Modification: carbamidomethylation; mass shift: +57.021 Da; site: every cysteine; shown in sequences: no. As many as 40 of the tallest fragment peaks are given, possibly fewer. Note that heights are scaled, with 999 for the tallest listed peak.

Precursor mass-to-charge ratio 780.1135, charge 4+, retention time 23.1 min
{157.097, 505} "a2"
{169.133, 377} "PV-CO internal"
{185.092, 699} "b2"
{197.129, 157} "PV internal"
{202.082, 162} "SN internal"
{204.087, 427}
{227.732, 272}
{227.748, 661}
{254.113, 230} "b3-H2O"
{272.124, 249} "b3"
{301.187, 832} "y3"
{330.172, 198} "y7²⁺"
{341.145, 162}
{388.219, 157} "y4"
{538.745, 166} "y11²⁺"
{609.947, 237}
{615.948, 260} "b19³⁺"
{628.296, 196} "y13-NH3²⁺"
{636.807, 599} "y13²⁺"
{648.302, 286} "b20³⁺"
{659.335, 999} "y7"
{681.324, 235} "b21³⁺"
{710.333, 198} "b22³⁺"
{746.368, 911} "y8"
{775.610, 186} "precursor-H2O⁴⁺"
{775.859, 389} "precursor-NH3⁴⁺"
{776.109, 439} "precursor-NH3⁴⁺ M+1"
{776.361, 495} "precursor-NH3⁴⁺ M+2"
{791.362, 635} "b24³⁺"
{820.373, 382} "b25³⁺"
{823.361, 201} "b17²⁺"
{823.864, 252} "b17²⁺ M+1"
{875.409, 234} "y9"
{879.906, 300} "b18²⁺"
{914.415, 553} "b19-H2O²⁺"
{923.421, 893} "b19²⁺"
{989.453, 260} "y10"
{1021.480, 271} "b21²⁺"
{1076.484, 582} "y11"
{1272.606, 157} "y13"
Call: SPSPSSPAAVNHHSSSDISPVSNESPSSSPGK, strong, 90%
Modifications: none | Chemical formula: C128H201N39O52 | Monoisotopic mass: 3116.4283 Da | Precursor mass error: -1.1 ppm | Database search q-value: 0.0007 | Observed mass: 3116.425 Da

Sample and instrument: enzyme=trypsin. The fragmentation method was HCD.